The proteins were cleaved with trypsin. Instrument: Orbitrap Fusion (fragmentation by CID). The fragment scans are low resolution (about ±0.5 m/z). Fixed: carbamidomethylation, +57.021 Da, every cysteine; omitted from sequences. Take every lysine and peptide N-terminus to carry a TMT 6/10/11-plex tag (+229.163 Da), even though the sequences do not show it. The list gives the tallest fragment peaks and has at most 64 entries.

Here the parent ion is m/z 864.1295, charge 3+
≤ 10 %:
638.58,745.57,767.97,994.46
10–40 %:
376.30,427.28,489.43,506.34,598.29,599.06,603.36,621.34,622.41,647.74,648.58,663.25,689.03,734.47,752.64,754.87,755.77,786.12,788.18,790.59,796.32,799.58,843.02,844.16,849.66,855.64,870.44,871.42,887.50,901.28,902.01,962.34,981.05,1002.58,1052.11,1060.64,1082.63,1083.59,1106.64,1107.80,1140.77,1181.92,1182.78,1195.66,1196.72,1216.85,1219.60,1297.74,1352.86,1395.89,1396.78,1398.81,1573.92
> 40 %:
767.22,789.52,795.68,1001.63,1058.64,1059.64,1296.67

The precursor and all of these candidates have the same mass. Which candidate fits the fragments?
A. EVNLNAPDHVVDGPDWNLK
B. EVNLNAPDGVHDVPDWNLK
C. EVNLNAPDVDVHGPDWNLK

Answer: C

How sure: 99%
Peaks accounted for: y1 at 376.30, y2 at 489.43, y14³⁺ or y8²⁺ at 598.29, y3 at 603.36, y9²⁺ at 647.74, y11²⁺ at 754.87, b12²⁺ at 767.22, y4 at 789.52, y4 13C at 790.59, b13²⁺ at 795.68, b5 at 799.58, b14²⁺ at 844.16, b6 at 870.44, b6 13C at 871.42, y5-NH3 or y14-H2O²⁺ at 887.50, b16²⁺ at 994.46, y6 at 1001.63, y6 13C at 1002.58, y7 at 1058.64, y7 13C at 1059.64, b8 at 1082.63, b8 13C at 1083.59, y8 at 1195.66, b10 at 1296.67, b10 13C at 1297.74, b11 at 1395.89, b11 13C at 1396.78